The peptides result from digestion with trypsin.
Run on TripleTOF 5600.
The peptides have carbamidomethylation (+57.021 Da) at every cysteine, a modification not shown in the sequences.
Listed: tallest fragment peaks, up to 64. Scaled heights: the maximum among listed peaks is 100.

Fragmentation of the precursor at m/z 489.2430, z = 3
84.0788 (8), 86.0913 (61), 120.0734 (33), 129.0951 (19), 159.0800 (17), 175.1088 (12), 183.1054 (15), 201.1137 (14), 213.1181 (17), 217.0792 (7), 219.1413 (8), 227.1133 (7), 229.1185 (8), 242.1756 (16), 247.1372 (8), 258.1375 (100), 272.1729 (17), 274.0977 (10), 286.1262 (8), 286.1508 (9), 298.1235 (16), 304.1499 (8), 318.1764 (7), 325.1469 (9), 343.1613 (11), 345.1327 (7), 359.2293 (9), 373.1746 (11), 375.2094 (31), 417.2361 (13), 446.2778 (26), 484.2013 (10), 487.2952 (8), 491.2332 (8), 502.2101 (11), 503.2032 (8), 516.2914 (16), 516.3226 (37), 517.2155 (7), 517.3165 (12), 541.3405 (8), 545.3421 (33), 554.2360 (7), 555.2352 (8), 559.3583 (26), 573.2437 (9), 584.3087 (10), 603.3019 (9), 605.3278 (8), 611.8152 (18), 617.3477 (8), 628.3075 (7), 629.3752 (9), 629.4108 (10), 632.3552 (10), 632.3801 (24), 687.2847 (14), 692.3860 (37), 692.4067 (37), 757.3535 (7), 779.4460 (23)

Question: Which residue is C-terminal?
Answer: Lysine, symbol K.

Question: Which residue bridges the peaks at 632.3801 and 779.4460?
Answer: Peak-to-peak difference 147.0659; matches phenylalanine (F), residue mass 147.0684.

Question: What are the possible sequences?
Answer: LDSADANFSVWIK
Probability: 99%

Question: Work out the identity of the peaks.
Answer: {"y3+": 446.2778, "y4+": 545.3421, "y5+": 632.3801, "y6+": 779.4460, "b2+": 229.1185, "b5+": 502.2101, "b6+": 573.2437, "b7+": 687.2847, "b5-H2O+": 484.2013, "b6-H2O+": 555.2352}

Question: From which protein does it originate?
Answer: Isoform 2 of Protein SGT1 homolog (SUGT1, Q9Y2Z0-2), residues 108 to 120.

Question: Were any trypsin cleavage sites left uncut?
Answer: No missed sites.